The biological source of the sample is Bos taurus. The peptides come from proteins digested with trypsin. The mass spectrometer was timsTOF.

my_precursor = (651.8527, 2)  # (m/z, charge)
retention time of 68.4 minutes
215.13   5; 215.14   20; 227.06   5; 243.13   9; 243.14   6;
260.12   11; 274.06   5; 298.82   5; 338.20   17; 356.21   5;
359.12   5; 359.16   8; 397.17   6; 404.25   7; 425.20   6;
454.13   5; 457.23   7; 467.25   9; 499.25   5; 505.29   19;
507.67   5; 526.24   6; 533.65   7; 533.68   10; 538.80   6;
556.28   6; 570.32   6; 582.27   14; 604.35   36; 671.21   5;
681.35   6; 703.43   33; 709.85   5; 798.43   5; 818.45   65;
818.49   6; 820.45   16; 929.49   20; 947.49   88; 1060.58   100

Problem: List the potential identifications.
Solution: EILEDVVTSAVK (firm, 99%)

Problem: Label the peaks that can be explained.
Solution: 243.13 [b2], 260.12 [TSA internal], 338.20 [b3-H2O], 356.21 [b3], 404.25 [y4], 467.25 [b4-H2O], 505.29 [y5], 582.27 [b5-H2O], 703.43 [y7], 818.45 [y8], 929.49 [y9-H2O], 947.49 [y9], 1060.58 [y10]

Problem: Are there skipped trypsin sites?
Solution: It has none.

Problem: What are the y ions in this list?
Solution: y4, y5, y7, y8, y9 and y10.